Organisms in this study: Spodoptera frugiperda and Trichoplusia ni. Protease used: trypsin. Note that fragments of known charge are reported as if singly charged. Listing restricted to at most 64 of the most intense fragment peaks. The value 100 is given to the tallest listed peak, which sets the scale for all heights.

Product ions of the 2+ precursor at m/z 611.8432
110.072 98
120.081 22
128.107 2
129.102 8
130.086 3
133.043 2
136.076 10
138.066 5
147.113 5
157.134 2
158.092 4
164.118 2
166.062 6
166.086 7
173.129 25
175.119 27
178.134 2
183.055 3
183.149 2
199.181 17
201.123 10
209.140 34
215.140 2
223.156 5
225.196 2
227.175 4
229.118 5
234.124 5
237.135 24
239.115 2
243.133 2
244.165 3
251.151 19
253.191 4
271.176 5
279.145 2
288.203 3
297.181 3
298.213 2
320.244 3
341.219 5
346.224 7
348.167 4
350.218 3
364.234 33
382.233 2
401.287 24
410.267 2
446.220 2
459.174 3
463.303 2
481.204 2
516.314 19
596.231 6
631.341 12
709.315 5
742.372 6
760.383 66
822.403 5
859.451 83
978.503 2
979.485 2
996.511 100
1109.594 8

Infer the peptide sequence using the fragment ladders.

The neutral mass of the precursor (m/z 611.8432, 2+) is 1221.672 Da.

y series, reading in from the C-terminus, initial value water plus a proton (19.018):
y1 175.119: +156.101 = R
y2 288.203: +113.084 = L/I
y3 401.287: +113.084 = L/I
y4 516.314: +115.027 = D
y5 631.341: +115.027 = D
y6 760.383: +129.042 = E
y7 859.451: +99.068 = V
y8 996.511: +137.060 = H
y9 1109.594: +113.083 = L/I
Subtract the last y ion from the whole peptide (MH+): 113.09 = L/I

b-ion ladder, read starting at the N-terminus, from a single proton (1.007):
b2 227.175: +226.168 = maybe L/I + L/I
b3 364.234: +137.059 = H
b4 463.303: +99.069 = V
b? 822.403: +359.100 = residues not identified by this step
Last b -> MH+ - H2O (whole peptide): 382.27 = residues not identified by this step

So the match is ILHVEDDILR, and its mass works out to 1221.672 Da. The ladders do not distinguish L from I.

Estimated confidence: high, 99%
Matched peaks:
mz,ion
110.072,H immonium
158.092,y1-NH3
175.119,y1
199.181,a2
201.123,internal VE-CO
209.140,internal HV-CO
223.156,internal LH-CO
227.175,b2
229.118,internal VE
237.135,internal HV
251.151,internal LH
271.176,y2-NH3
288.203,y2
346.224,b3-H2O
350.218,internal LHV
364.234,b3
401.287,y3
459.174,internal VEDD
463.303,b4
481.204,internal HVED
516.314,y4
631.341,y5
742.372,y6-H2O
760.383,y6
822.403,b7
859.451,y7
978.503,y8-H2O
979.485,y8-NH3
996.511,y8
1109.594,y9